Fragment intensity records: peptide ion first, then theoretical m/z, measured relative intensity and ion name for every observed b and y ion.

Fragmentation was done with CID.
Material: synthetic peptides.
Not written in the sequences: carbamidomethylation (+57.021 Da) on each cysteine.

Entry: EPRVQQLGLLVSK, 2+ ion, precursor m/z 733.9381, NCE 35
227.103 1 b2+
234.145 13 y2+
333.213 14 y3+
365.247 1 y7++
383.204 3 b3+
426.240 1 b7++
429.276 1 y8++
446.297 18 y4+
454.751 5 b8++
482.272 3 b4+
493.306 1 y9++
511.293 13 b9++
559.381 12 y5+
567.835 16 b10++
610.331 5 b5+
616.403 13 y6+
617.369 9 b11++
620.890 10 y11++
660.885 23 b12++
669.417 999 y12++
729.487 1 y7+
738.389 2 b6+
851.473 10 b7+
857.545 3 y8+
908.495 8 b8+
985.604 2 y9+
1021.579 24 b9+
1084.672 6 y10+
1134.663 28 b10+
1233.731 39 b11+
1240.774 1 y11+
1320.763 10 b12+
1337.826 1 y12+

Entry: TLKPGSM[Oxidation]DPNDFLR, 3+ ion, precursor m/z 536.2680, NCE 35
172.121 1 b3++
175.119 15 y1+
215.139 93 b2+
218.139 2 y3++
249.158 4 b5++
288.203 39 y2+
332.674 6 y5++
343.234 30 b3+
366.191 38 b7++
381.201 398 y6++
423.705 122 b8++
435.271 58 y3+
438.714 59 y7++
440.287 18 b4+
472.231 27 b9++
497.308 15 b5+
512.232 33 y8++
529.253 11 b10++
550.298 54 y4+
555.748 9 y9++
584.259 17 y10++
584.340 17 b6+
586.766 36 b11++
632.785 395 y11++
660.300 9 b12++
664.341 52 y5+
696.832 999 y12++
716.842 13 b13++
731.376 53 b7+
753.375 55 y13++
761.394 190 y6+
846.403 137 b8+
876.421 60 y7+
943.455 1 b9+
1023.456 1 y8+
1057.498 1 b10+
1110.488 1 y9+
1167.510 3 y10+

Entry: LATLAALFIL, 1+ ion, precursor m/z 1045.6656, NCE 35
392.254 1 y3+
399.260 4 b4+
470.297 14 b5+
505.338 7 y4+
541.334 55 b6+
576.376 12 y5+
647.413 9 y6+
654.419 171 b7+
760.497 10 y7+
801.487 640 b8+
861.544 8 y8+
914.571 999 b9+
932.582 60 y9+

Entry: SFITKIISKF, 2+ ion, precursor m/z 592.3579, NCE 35
166.086 42 y1+
235.108 402 b2+
289.171 9 b5++
294.181 185 y2+
304.194 23 y5++
345.713 100 b6++
348.192 172 b3+
368.242 36 y6++
381.213 281 y3+
402.255 80 b7++
449.239 287 b4+
475.308 509 y8++
494.297 217 y4+
548.842 449 y9++
577.334 702 b5+
607.381 101 y5+
690.419 280 b6+
735.476 210 y6+
803.503 277 b7+
836.524 491 y7+
890.535 393 b8+
949.608 280 y8+
1018.630 999 b9+

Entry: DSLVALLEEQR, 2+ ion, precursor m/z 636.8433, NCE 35
203.066 10 b2+
303.178 144 y2+
316.150 171 b3+
394.219 1 y6++
415.219 370 b4+
429.738 6 y7++
432.220 410 y3+
479.272 32 y8++
486.256 252 b5+
535.814 100 y9++
561.263 999 y4+
579.330 41 y10++
599.340 583 b6+
674.347 741 y5+
712.424 782 b7+
787.431 482 y6+
841.467 400 b8+
858.468 924 y7+
957.536 200 y8+
970.509 190 b9+
1070.620 12 y9+
1098.568 137 b10+
1157.652 1 y10+

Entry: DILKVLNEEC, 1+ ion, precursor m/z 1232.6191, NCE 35
342.202 5 b3+
437.134 32 y3+
470.297 241 b4+
551.177 629 y4+
569.366 999 b5+
664.261 171 y5+
682.450 882 b6+
763.329 254 y6+
796.493 280 b7+
891.424 757 y7+
925.535 572 b8+
1004.508 634 y8+
1054.578 941 b9+
1117.592 618 y9+

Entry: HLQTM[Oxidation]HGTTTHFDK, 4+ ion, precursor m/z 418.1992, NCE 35
147.113 87 y1+
205.108 6 y3++
216.443 11 y5+++
240.632 9 b4++
250.126 22 y6+++
251.150 127 b2+
255.455 9 b6+++
262.140 39 y2+
273.637 124 y4++
274.462 44 b7+++
308.145 29 b8+++
314.150 27 b5++
324.161 58 y5++
341.827 30 b9+++
348.502 153 y9+++
379.209 46 b3+
382.679 155 b6++
397.513 50 y10+++
409.208 999 y3+
411.190 99 b7++
421.196 14 b11+++
425.209 25 y7++
431.196 33 y11+++
453.719 213 y8++
470.219 40 b12+++
473.882 55 y12+++
480.257 114 b4+
508.561 639 b13+++
511.577 186 y13+++
512.237 153 b9++
522.249 381 y9++
546.267 171 y4+
562.761 116 b10++
595.767 27 y10++
627.292 61 b5+
631.291 45 b11++
646.290 73 y11++
647.315 36 y5+
710.320 14 y12++
748.362 24 y6+
762.338 3 b13++
764.351 10 b6+
766.862 1 y13++
821.372 1 b7+
849.410 6 y7+
906.432 10 y8+
1043.490 3 y9+
1124.515 1 b10+

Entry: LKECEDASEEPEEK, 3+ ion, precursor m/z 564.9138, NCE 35
186.118 1 b3++
203.103 1 y3++
242.186 79 b2+
251.629 133 y4++
266.133 3 b4++
276.155 131 y2+
316.150 27 y5++
330.655 17 b5++
380.672 78 y6++
388.168 126 b6++
405.198 31 y3+
424.188 765 y7++
459.706 125 y8++
502.251 999 y4+
517.220 33 y9++
531.260 30 b4+
631.293 826 y5+
644.772 30 b11++
660.302 101 b5+
661.756 50 y11++
709.293 150 b12++
726.278 129 y12++
760.336 639 y6+
773.814 149 b13++
775.329 163 b6+
790.325 34 y13++
846.366 384 b7+
847.368 614 y7+
918.405 52 y8+
933.398 152 b8+
1033.432 13 y9+
1062.441 66 b9+
1162.475 2 y10+
1191.483 28 b10+
1288.536 1 b11+

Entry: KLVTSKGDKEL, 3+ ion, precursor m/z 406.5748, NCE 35
121.597 1 b2++
132.102 34 y1+
171.131 2 b3++
195.123 5 y3++
221.655 1 b4++
242.186 13 b2+
252.637 1 y4++
261.145 12 y2+
265.171 2 b5++
281.148 20 y5++
329.218 26 b6++
341.255 23 b3+
345.195 37 y6++
389.239 101 y3+
415.243 22 b8++
439.235 105 y8++
442.302 15 b4+
488.769 528 y9++
504.266 15 y4+
529.334 37 b5+
543.811 234 b10++
545.311 999 y10++
561.288 203 y5+
657.429 10 b6+
689.383 7 y6+
714.451 1 b7+
776.415 14 y7+
829.478 20 b8+
877.463 39 y8+
976.531 4 y9+

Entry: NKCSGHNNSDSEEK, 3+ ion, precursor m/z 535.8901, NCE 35
202.092 17 b3++
243.145 18 b2+
276.155 206 y2+
399.669 223 b7++
403.176 116 b3+
405.198 32 y3+
456.691 181 b8++
492.230 240 y4+
500.207 30 b9++
530.221 999 y9++
547.229 51 b5+
557.720 250 b10++
558.731 107 y10++
601.236 24 b11++
602.247 125 y11++
665.757 333 b12++
682.263 742 y12++
694.289 120 y6+
746.310 72 y13++
808.332 49 y7+
922.375 162 y8+

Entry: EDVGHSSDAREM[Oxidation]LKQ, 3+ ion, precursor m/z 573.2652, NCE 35
245.077 13 b2+
268.149 1 y4++
275.171 5 y2+
313.132 1 b6++
332.670 1 y5++
344.145 3 b3+
388.255 3 y3+
401.167 2 b4+
410.721 2 y6++
414.162 67 b8++
446.239 999 y7++
503.753 5 y8++
527.731 5 b10++
535.291 6 y4+
538.226 20 b5+
547.269 30 y9++
590.785 68 y10++
625.258 9 b6+
659.314 51 y11++
664.333 21 y5+
665.770 14 b12++
687.825 139 y12++
712.290 2 b7+
722.312 29 b13++
737.359 53 y13++
786.360 201 b14++
794.873 3 y14++
820.435 1 y6+
827.317 198 b8+
891.472 2 y7+
898.354 1 b9+
1006.499 1 y8+
1054.455 1 b10+
1093.531 1 y9+
1180.563 1 y10+
1183.497 1 b11+
1330.533 1 b12+
1443.617 1 b13+

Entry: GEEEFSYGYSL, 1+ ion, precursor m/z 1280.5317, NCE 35
382.197 5 y3+
439.219 7 y4+
445.157 39 b4+
592.225 72 b5+
602.282 123 y5+
679.257 69 b6+
689.314 172 y6+
836.383 110 y7+
842.320 291 b7+
899.342 181 b8+
965.425 36 y8+
1062.405 999 b9+
1094.468 36 y9+
1149.437 499 b10+
1223.510 1 y10+

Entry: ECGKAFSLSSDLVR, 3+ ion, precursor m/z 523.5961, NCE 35
175.119 89 y1+
238.102 4 b4++
251.653 4 y4++
274.187 113 y2+
290.081 52 b2+
295.169 76 y5++
338.685 292 y6++
347.102 16 b3+
347.155 16 b6++
387.271 170 y3+
390.671 10 b7++
395.227 104 y7++
438.743 252 y8++
447.213 107 b8++
475.197 19 b4+
490.729 66 b9++
502.298 386 y4+
534.245 15 b10++
546.234 32 b5+
547.796 20 y10++
589.330 629 y5+
591.758 46 b11++
611.843 21 y11++
640.354 398 y12++
648.300 33 b12++
676.362 999 y6+
693.302 21 b6+
697.835 35 b13++
720.369 28 y13++
780.334 20 b7+
789.446 72 y7+
876.479 187 y8+
893.419 39 b8+
980.451 4 b9+
1023.547 1 y9+
1067.483 1 b10+
1094.584 1 y10+
1279.700 3 y12+